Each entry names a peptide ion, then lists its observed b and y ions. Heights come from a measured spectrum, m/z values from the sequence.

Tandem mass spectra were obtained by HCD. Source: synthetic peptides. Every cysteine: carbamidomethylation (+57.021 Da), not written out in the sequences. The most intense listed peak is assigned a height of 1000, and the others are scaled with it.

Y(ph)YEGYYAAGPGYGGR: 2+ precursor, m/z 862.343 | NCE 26
	x = 175.119, int = 60, ion = y1
	x = 289.162, int = 200, ion = y3
	x = 407.100, int = 590, ion = b2
	x = 536.143, int = 290, ion = b3
	x = 593.164, int = 210, ion = b4
	x = 606.299, int = 360, ion = y6
	x = 663.321, int = 1000, ion = y7
	x = 734.358, int = 600, ion = y8
	x = 756.228, int = 190, ion = b5
	x = 805.395, int = 830, ion = y9
	x = 919.291, int = 150, ion = b6
	x = 968.458, int = 730, ion = y10
	x = 990.328, int = 80, ion = b7
	x = 1061.365, int = 90, ion = b8
	x = 1118.387, int = 80, ion = b9
	x = 1131.522, int = 80, ion = y11
	x = 1188.543, int = 350, ion = y12
	x = 1317.586, int = 360, ion = y13

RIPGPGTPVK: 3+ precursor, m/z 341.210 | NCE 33
	x = 147.113, int = 420, ion = y1
	x = 172.121, int = 30, ion = y3^2+
	x = 246.181, int = 120, ion = y2
	x = 270.192, int = 890, ion = b2
	x = 299.682, int = 90, ion = y6^2+
	x = 343.234, int = 460, ion = y3
	x = 367.245, int = 20, ion = b3
	x = 424.267, int = 1000, ion = b4
	x = 444.282, int = 60, ion = y4
	x = 501.303, int = 160, ion = y5
	x = 578.341, int = 80, ion = b6
	x = 598.356, int = 80, ion = y6
	x = 655.377, int = 40, ion = y7
	x = 679.389, int = 20, ion = b7

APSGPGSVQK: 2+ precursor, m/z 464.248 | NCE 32
	x = 147.113, int = 180, ion = y1
	x = 169.097, int = 220, ion = b2
	x = 256.129, int = 50, ion = b3
	x = 275.171, int = 110, ion = y2
	x = 308.177, int = 150, ion = y6^2+
	x = 313.151, int = 70, ion = b4
	x = 336.687, int = 30, ion = y7^2+
	x = 374.240, int = 70, ion = y3
	x = 428.730, int = 730, ion = y9^2+
	x = 461.272, int = 40, ion = y4
	x = 467.225, int = 60, ion = b6
	x = 518.293, int = 90, ion = y5
	x = 615.346, int = 360, ion = y6
	x = 653.325, int = 20, ion = b8
	x = 672.367, int = 490, ion = y7
	x = 759.400, int = 1000, ion = y8
	x = 856.452, int = 90, ion = y9

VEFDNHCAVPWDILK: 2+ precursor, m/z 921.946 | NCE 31
	x = 147.113, int = 330, ion = y1
	x = 229.118, int = 190, ion = b2
	x = 260.197, int = 340, ion = y2
	x = 373.281, int = 180, ion = y3
	x = 488.308, int = 130, ion = y4
	x = 619.821, int = 50, ion = y10^2+
	x = 742.315, int = 170, ion = b6
	x = 771.440, int = 820, ion = y6
	x = 807.890, int = 130, ion = y13^2+
	x = 870.508, int = 80, ion = y7
	x = 902.346, int = 110, ion = b7
	x = 941.545, int = 100, ion = y8
	x = 973.383, int = 420, ion = b8
	x = 1072.452, int = 1000, ion = b9
	x = 1101.576, int = 130, ion = y9
	x = 1238.635, int = 60, ion = y10
	x = 1355.584, int = 60, ion = b11
	x = 1470.611, int = 120, ion = b12
	x = 1583.695, int = 40, ion = b13
	x = 1696.779, int = 40, ion = b14

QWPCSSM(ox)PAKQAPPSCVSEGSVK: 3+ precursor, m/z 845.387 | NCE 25
	x = 315.145, int = 300, ion = b2
	x = 573.777, int = 560, ion = y11^2+
	x = 595.260, int = 30, ion = b10^2+
	x = 609.295, int = 40, ion = y12^2+
	x = 659.289, int = 50, ion = b11^2+
	x = 694.808, int = 90, ion = b12^2+
	x = 737.372, int = 30, ion = y14^2+
	x = 791.861, int = 40, ion = b14^2+
	x = 821.417, int = 100, ion = y16^2+
	x = 893.328, int = 30, ion = b7
	x = 938.451, int = 40, ion = y18^2+
	x = 952.440, int = 30, ion = y9
	x = 981.967, int = 50, ion = y19^2+
	x = 1049.493, int = 110, ion = y10
	x = 1061.982, int = 30, ion = y20^2+
	x = 1110.508, int = 1000, ion = y21^2+
	x = 1146.546, int = 450, ion = y11
	x = 1217.583, int = 50, ion = y12
	x = 1345.642, int = 30, ion = y13
	x = 1388.609, int = 50, ion = b12